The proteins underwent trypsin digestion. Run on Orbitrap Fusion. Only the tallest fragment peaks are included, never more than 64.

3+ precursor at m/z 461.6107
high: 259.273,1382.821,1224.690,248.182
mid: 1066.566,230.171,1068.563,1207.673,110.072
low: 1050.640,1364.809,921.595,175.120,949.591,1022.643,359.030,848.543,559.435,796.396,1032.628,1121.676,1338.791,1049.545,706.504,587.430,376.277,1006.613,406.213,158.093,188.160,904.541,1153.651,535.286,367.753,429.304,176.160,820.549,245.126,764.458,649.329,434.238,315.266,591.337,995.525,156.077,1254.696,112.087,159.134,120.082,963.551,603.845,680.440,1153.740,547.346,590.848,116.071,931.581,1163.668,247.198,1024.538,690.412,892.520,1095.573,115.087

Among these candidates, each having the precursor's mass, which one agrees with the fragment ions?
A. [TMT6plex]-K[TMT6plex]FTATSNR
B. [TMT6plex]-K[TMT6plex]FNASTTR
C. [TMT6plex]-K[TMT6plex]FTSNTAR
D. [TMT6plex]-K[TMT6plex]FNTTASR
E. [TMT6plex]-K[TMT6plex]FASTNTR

D, namely [TMT6plex]-K[TMT6plex]FNTTASR.

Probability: 99%
Fragment ions: 112.087 -> R-NH3 immonium | 120.082 -> F immonium | 158.093 -> y1-NH3+ | 175.120 -> y1+ | 230.171 -> intact tag | 245.126 -> y2-NH3+ | 367.753 -> b2++ | 434.238 -> y4+ | 535.286 -> y5+ | 559.435 -> a1+ | 587.430 -> b1+ | 649.329 -> y6+ | 706.504 -> a2+ | 796.396 -> y7+ | 820.549 -> a3+ | 848.543 -> b3+ | 921.595 -> a4+ | 931.581 -> b4-H2O+ | 949.591 -> b4+ | 1022.643 -> a5+ | 1032.628 -> b5-H2O+ | 1050.640 -> b5+ | 1121.676 -> b6+ | 1382.821 -> precursor+